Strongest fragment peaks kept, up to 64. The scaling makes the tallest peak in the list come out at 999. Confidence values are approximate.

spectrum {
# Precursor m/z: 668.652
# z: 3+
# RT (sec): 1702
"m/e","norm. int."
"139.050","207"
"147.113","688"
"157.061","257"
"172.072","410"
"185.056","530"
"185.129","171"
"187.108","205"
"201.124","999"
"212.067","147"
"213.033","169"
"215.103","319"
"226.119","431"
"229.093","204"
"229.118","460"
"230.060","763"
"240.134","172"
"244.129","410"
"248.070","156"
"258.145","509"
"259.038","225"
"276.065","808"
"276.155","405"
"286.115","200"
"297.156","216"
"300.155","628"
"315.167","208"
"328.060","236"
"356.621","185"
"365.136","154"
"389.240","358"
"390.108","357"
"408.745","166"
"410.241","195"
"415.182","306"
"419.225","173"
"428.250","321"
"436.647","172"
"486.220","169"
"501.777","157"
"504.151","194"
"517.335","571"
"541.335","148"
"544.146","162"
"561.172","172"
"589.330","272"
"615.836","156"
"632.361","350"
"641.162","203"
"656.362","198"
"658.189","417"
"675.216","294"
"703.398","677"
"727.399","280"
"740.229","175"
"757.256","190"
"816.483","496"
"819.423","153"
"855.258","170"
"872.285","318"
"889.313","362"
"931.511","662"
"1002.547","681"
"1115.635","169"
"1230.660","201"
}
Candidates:
  C(cam)DNNGNVDIADLADKIEK	almost certain, 99%
PTMs: carbamidomethylation on C1; Chemical formula: C81H134N24O33S; Calculated monoisotopic mass: 2002.9266 Da; Bond coverage: 16 of 17; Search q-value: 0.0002; Protein's organism: Vibrio anguillarum
Fragment matches: 147.113 y1; 276.155 y2; 389.240 y3; 517.335 y4; 632.361 y5; 703.398 y6; 816.483 y7; 408.745 y7^2; 931.511 y8; 1002.547 y9; 501.777 y9^2; 1115.635 y10; 1230.660 y11; 615.836 y11^2; 276.065 b2; 390.108 b3; 504.151 b4; 561.172 b5; 675.216 b6; 889.313 b8; 258.145 y2-H2O; 656.362 y12-H2O^2; 544.146 b5-NH3; 658.189 b6-NH3; 757.256 b7-NH3; 872.285 b8-NH3; 248.070 a2; 172.072 internal NG; 185.129 internal IA; 187.108 internal VD-CO; 201.124 internal DI-CO; 215.103 internal VD; 229.093 internal NN; 229.118 internal DI; 244.129 internal DK; 286.115 internal NNG; 300.155 internal DIA; 315.167 internal ADK; 415.182 internal DIAD; 428.250 internal LADK

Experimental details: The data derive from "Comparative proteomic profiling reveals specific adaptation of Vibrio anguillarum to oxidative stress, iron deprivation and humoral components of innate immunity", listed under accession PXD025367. In terms of species, the sample is from Vibrio anguillarum. The proteins underwent trypsin digestion. Note that the data were acquired on Q Exactive with HCD fragmentation.